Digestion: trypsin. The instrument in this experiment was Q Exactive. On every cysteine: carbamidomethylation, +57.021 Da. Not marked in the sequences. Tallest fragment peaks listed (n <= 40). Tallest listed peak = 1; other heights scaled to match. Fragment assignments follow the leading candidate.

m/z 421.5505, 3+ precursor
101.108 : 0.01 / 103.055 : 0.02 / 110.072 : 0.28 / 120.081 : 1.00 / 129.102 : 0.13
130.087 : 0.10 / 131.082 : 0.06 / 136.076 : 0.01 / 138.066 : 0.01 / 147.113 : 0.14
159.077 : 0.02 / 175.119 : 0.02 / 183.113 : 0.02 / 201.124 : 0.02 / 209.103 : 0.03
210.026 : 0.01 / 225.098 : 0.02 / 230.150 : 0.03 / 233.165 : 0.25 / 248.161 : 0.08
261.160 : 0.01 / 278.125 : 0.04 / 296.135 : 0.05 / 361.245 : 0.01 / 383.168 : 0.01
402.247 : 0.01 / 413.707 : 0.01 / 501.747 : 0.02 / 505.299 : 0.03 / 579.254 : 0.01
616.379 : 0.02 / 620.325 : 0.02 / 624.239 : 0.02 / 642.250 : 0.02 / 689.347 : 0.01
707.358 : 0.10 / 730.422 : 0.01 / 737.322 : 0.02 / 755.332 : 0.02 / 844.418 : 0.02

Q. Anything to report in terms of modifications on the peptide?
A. The answer is no.

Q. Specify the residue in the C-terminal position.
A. That is lysine (K).

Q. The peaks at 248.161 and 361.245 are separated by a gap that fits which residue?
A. Delta = 113.084; match: leucine or isoleucine (L/I) (residue mass 113.084).

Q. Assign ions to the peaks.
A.
  147.113 y1
  248.161 y2
  361.245 y3
  505.299 y5
  620.325 y6
  707.358 y7
  844.418 y8
  501.747 y10 2+
  261.160 b2
  129.102 y1-H2O
  130.087 y1-NH3
  230.150 y2-H2O
  689.347 y7-H2O
  413.707 y8-H2O 2+
  233.165 a2
  131.082 int(SA-CO)
  159.077 int(SA)
  183.113 int(IS-H2O)
  201.124 int(IS)
  209.103 int(AH)
  225.098 int(HS)
  278.125 int(SAH-H2O)
  296.135 int(SAH)
  383.168 int(SAHS)
  101.108 imm K
  110.072 imm H
  120.081 imm F

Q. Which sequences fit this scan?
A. FISAHSDGSLTK [99%]

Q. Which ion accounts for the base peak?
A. Peak m/z 120.081 -> imm F: the immonium ion of phenylalanine.

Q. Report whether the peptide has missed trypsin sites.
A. There are none.

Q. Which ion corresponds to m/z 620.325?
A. mz=620.325; ion=y6; description=the last 6 residues (DGSLTK), charge 1+

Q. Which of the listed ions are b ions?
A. b2.